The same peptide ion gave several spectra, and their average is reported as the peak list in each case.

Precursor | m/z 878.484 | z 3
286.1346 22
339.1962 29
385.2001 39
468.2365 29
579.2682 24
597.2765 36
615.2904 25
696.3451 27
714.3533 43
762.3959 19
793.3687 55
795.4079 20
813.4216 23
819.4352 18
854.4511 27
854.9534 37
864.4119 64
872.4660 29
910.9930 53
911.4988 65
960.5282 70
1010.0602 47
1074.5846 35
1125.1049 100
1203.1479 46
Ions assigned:
762.3959: y12 2+
854.4511: y14 2+
910.9930: y15 2+
960.5282: y16 2+
1010.0602: y17 2+
1074.5846: y18 2+
1125.1049: y19 2+
1203.1479: y21 2+
286.1346: b3
385.2001: b4
615.2904: b6
714.3533: b7
813.4216: b8
468.2365: b5-H2O
597.2765: b6-H2O
696.3451: b7-H2O
795.4079: b8-H2O
872.4660: parent-H2O 3+
854.9534: y14 2+ iso1
911.4988: y15 2+ iso1
Best match: EVGVTEVVLAINYRPEVMINFLK
Match confidence: high, 90%
Formula: C121H197N29O34S | Monoisotopic mass: 2632.4298 Da | Bonds covered: 9 of 22 | Order taken from the database: E1-V2, A10-I11, N12-K23

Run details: Source organism: Zea mays. Precursors were fragmented using CID.